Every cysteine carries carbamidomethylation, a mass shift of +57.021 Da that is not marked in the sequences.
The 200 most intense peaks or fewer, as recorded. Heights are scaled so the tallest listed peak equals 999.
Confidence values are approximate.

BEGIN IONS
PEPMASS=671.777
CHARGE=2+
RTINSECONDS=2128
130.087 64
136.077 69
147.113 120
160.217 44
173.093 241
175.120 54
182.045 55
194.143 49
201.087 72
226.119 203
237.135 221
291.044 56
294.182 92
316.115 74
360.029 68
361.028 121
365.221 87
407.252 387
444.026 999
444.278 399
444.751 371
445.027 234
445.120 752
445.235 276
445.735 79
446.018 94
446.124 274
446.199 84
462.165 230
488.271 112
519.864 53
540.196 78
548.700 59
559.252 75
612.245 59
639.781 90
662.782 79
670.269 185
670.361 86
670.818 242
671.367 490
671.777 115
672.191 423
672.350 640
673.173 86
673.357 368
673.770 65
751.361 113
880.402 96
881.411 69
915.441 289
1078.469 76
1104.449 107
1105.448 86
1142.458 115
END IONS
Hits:
1. AEDM(+15.99)EEEQAFK (confident)
Theoretical neutral mass: 1341.5395 Da; Intensity explained: 15%; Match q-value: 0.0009; Source protein: Heterogeneous nuclear ribonucleoprotein K (HNRNPK, P61978); Location: 24-34; Species: Homo sapiens; Neutral mass: 1341.539 Da; Residues whose order the peaks leave open: A1-E2, E6-Q8
Matched peaks:
130.087	y1-NH3
147.113	y1
173.093	a2
201.087	b2
294.182	y2
316.115	b3
365.221	y3
639.781	precursor-CH4SO(2+)
662.782	precursor-H2O(2+)
671.777	precursor(2+)
751.361	y6
880.402	y7
881.411	y7 13C
1078.469	y9-CH4SO
1142.458	y9

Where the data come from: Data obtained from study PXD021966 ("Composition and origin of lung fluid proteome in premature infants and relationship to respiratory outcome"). Derived from Homo sapiens. The sample: material: tracheal aspirate; clinical group: intubated premature infant with lung injury. Digestion was done with trypsin. The mass spectrometer used was Q Exactive, with HCD as the fragmentation method.